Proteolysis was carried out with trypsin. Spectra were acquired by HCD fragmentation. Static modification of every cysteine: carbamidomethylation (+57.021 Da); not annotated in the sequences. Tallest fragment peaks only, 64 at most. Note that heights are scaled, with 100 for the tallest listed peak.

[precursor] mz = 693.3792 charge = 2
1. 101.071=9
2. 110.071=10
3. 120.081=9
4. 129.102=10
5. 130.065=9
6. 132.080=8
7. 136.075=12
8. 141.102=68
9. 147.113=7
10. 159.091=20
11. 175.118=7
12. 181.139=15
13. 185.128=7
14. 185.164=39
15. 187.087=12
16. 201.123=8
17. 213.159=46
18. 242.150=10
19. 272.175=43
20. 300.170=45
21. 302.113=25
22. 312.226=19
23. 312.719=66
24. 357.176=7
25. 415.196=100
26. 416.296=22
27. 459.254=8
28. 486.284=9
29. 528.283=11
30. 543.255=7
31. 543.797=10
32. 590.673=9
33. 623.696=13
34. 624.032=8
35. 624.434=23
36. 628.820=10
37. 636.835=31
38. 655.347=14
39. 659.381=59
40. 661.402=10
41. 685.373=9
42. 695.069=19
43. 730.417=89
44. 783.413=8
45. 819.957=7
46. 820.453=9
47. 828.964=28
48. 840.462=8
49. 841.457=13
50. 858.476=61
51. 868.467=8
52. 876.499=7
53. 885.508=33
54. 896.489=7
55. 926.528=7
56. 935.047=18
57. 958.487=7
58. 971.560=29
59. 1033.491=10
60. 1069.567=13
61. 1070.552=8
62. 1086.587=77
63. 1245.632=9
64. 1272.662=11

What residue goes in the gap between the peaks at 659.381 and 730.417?
Peak-to-peak difference 71.036; matches alanine (A), residue mass 71.037.

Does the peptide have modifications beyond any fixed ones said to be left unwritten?
None.

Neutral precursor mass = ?
Applying (m/z − 1.00728) × 2 yields 1384.744 Da.

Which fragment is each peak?
mz,ion
147.11,y1
416.30,y3
659.38,y6
730.42,y7
858.48,y8
971.56,y9
486.28,y9^2
1086.59,y10
543.80,y10^2
1272.66,y11
636.84,y11^2
300.17,b2
415.20,b3
528.28,b4
129.10,y1-H2O
840.46,y8-H2O
841.46,y8-NH3
1069.57,y10-NH3
272.18,a2
242.15,internal-LQ
302.11,internal-WD
357.18,internal-DLQ
543.26,internal-WDLQ
101.07,imm Q
159.09,imm W

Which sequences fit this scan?
IWDLQAGADRLK
Confidence: 99%